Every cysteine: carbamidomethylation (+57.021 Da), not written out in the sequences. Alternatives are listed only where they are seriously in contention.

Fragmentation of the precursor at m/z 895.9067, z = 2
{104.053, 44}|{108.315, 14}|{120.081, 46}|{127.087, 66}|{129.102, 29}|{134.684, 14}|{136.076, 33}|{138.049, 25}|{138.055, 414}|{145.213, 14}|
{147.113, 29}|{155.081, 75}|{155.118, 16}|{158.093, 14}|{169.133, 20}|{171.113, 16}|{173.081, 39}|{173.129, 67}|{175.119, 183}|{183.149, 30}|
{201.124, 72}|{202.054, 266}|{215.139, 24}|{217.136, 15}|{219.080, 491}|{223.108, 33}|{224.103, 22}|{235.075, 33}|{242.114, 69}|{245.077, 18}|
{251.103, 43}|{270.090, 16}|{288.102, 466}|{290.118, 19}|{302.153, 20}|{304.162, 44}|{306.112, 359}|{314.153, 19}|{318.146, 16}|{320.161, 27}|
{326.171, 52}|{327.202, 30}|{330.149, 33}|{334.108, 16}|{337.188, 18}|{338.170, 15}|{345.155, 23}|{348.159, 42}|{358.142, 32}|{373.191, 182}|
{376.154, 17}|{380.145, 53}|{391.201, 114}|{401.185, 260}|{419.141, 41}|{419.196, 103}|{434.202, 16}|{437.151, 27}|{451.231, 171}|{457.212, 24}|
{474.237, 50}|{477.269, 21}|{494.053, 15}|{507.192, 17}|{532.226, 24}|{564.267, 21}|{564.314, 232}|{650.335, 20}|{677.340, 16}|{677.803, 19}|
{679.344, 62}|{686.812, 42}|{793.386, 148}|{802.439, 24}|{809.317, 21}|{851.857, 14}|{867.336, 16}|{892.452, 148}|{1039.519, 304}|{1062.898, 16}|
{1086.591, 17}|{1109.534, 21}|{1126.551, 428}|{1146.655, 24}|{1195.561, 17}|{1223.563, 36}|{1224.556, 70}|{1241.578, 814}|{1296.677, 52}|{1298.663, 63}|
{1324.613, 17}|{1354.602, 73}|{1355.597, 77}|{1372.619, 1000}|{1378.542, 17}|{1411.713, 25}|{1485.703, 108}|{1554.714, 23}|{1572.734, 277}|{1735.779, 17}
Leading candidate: AM(ox)SIMN(deam)SFVNDLFER
Confidence in the match: 0.99
Modified residues: oxidation on M2 and deamidation on N6
Elemental formula: C77H119N19O26S2
Mass error: -1.5 ppm
Bond coverage: 13 of 14
Precursor neutral mass: 1789.799 Da
Fragment ions: y1 at 175.119, y2 at 304.162, y3 at 451.231, y4 at 564.314, y5 at 679.344, y6 at 793.386, y7 at 892.452, y8 at 1039.519, y9 at 1126.551, y10 at 1241.578, y11 at 1372.619, y11++ at 686.812, y12 at 1485.703, y13 at 1572.734, b2 at 219.080, b3 at 306.112, b4 at 419.196, y1-NH3 at 158.093, y3-NH3 at 434.202, y9-NH3 at 1109.534, y10-H2O at 1223.563, y10-NH3 at 1224.556, y11-H2O at 1354.602, y11-NH3 at 1355.597, y11-H2O++ at 677.803, y13-H2O at 1554.714, b2-CH4SO at 155.081, b3-CH4SO at 242.114, b3-H2O at 288.102, b4-H2O at 401.185, b5-H2O at 532.226, a4 at 391.201, SI-CO internal at 173.129, SI internal at 201.124, M(ox)S internal at 235.075, M(ox)SI-H2O internal at 330.149, MN(deam)S internal at 334.108, M(ox)SI internal at 348.159, imm M at 104.053, imm F at 120.081

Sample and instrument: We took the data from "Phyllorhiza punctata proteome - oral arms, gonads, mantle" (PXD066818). Recorded for this sample: organism: Phyllorhiza punctata; material: mantle; setting: aquarium-maintained adults. The enzyme used for digestion was trypsin. The measurements were made on Q Exactive HF.